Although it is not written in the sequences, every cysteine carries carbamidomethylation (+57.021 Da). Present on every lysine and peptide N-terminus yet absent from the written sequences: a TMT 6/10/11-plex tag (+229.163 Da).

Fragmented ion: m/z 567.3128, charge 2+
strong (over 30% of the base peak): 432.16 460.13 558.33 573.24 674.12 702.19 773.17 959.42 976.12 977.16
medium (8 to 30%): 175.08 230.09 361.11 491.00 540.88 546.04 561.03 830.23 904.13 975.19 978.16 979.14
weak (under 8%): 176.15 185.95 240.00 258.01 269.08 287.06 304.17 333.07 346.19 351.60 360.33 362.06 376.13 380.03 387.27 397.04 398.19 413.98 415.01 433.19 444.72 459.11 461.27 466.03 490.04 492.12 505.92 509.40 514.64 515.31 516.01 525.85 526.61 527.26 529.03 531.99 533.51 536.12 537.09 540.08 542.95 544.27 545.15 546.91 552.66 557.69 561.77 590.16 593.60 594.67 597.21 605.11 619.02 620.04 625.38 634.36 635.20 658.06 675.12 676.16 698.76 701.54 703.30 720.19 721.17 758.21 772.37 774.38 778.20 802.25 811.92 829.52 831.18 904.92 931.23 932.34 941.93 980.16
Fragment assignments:
ion	m/z
y_1	175.08
y_2	304.17
a_1	333.07
b_1	361.11
b_1 13C	362.06
y_3 or a_2	432.16
b_2	460.13
b_2 13C	461.27
precursor-H2O++	558.33
y_4	561.03
b_3	573.24
y_5	674.12
y_5 13C	675.12
b_4	702.19
b_4 13C	703.30
y_6	773.17
b_5	830.23
b_5 13C	831.18
b_6	959.42
Leading candidate: MVLEQER
Probability: 0.99
Formula: C45[13C]4H85N12[15N]O15S
Calculated monoisotopic mass: 1132.6113 Da
Mass error: -0.3 ppm
Source protein: Kinesin-1 heavy chain (Kif5b, Q61768)
Precursor neutral mass: 1132.611 Da

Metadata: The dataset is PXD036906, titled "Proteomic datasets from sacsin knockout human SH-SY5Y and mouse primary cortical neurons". Species sampled: Mus musculus. The proteins underwent trypsin digestion. The spectra were recorded with CID fragmentation. The fragment scans are low resolution (about ±0.5 m/z).